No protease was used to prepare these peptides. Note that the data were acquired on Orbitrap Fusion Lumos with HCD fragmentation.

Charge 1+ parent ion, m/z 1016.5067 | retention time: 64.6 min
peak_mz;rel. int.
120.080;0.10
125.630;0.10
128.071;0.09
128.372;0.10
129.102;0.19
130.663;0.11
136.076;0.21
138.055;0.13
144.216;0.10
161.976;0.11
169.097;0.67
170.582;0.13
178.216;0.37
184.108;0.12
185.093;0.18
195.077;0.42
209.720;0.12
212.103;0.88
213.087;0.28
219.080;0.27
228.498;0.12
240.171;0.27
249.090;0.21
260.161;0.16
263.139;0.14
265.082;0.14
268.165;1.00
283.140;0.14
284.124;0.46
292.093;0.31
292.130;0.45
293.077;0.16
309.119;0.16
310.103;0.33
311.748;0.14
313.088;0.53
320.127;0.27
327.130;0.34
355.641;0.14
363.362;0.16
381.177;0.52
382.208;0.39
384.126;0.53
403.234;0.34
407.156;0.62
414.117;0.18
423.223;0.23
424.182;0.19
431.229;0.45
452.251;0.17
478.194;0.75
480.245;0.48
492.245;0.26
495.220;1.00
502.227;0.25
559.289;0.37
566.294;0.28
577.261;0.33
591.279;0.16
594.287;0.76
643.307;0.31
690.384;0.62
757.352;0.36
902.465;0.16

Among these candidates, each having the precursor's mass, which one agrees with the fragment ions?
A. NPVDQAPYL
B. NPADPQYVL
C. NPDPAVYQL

NPDPAVYQL (C). Matches (b and y ions) = 2 for A, 4 for B and 10 for C.

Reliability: near certain
Peaks accounted for: Imm-Y (136.076); a2 (184.108); b2 (212.103); y2 (260.161); int. PAV (268.165); int. DPA (284.124); b3 (327.130); int. PDPA (381.177); b4-NH3 (407.156); y3 (423.223); b4 (424.182); int. PAVY (431.229); b5-NH3 (478.194); int. PDPAV (480.245); b5 (495.220); int. PAVYQ (559.289); a6 (566.294); b6-NH3 (577.261); b6 (594.287); int. PDPAVY (643.307); y6 (690.384); b7 (757.352); y8 (902.465)